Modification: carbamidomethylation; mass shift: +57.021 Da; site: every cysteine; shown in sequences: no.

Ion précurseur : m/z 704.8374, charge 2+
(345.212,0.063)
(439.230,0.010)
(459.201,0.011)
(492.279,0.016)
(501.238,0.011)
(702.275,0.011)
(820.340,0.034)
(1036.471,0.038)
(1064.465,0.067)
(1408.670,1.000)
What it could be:
- RLETCCPFPTK (probable, 90%)
Monoisotopic mass: 1407.6639 Da | Mass error: -2.6 ppm | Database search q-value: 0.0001 | Precursor neutral mass: 1407.660 Da | Order not shown by the fragments: R1-C6, P9-K11
Peak labels: 1408.67 prec; 1064.47 b8; 345.21 y3; 1036.47 a8; 820.34 b6; 492.28 y4; 459.20 b7++

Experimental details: The specimen is from Flavobacterium johnsoniae. Recorded for this sample: medium: CYE medium. Digestion of the proteins employed trypsin. The mass spectrometer used for acquisition was timsTOF Pro.